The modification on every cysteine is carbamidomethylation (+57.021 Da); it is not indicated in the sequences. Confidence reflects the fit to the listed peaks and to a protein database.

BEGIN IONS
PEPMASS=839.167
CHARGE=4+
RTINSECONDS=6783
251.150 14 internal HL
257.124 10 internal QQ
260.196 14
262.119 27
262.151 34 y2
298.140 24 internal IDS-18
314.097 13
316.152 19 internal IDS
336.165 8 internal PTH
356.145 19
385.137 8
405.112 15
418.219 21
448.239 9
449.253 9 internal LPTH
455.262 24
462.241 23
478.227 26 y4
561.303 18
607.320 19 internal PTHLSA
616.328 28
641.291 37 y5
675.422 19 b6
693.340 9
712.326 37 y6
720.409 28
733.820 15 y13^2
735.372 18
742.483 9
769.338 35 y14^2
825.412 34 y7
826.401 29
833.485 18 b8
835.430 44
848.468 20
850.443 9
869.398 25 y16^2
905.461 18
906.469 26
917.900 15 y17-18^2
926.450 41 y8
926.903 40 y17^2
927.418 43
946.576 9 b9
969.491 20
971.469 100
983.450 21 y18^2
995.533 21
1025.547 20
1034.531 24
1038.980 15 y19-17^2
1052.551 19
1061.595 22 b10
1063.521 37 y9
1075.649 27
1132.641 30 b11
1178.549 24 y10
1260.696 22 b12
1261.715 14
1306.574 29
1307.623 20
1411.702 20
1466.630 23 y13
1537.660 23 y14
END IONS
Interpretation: LLPTHLSALDAQQIDSIACGADHTLAYSESR
Probability: 99%
Next best: nothing close
Modified residues: only the fixed ones; Elemental formula: C143H229N41O50S; Monoisotopic mass: 3352.6358 Da; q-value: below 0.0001; Order taken from the database: L1-L6, S7-A8, S16-I17, C19-A21, S28-E29, S30-R31

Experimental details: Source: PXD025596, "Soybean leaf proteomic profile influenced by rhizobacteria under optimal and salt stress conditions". The sample is from Glycine max. Conditions of this sample: material: leaf; setting: growth chamber, vermiculite; time: 28 days after planting. Digestion enzyme: trypsin. MS used: Q Exactive HF.